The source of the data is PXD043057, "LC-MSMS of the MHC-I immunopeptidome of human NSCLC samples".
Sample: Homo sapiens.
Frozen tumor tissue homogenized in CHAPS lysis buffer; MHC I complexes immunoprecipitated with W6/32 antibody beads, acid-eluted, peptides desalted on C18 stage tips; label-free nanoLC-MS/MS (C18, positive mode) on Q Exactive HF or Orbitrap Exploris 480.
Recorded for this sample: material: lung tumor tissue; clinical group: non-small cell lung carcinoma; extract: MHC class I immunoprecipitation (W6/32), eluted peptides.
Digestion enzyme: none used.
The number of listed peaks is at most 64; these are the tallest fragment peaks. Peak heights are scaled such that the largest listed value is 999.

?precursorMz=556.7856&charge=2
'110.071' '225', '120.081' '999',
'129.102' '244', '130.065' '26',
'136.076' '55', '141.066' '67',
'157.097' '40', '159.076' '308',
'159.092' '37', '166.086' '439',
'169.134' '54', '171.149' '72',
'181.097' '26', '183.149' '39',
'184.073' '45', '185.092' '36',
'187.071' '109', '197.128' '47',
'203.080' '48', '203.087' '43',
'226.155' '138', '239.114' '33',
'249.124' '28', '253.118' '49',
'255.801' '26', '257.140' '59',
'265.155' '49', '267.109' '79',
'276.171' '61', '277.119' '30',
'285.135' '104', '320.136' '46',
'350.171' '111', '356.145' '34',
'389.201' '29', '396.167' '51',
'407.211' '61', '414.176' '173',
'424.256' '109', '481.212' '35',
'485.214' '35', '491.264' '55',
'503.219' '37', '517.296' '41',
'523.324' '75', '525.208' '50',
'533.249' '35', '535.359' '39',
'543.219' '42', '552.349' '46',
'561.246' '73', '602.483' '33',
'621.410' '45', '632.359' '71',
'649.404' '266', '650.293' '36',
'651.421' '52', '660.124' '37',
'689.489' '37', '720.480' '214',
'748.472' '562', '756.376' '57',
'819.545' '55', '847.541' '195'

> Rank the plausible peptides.
MPKFKMPSF
Confidence: 0.99
Competing matches: none

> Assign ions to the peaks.
imm F	120.08
y1	166.09
y3	350.17
b5	632.36
int FKM	407.21
y6	756.38
y8++	491.26
y2	253.12
y4	481.21

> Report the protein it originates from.
Protein AHNAK2 (AHNAK2, Q8IVF2), residues 835 to 843.

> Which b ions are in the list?
b5.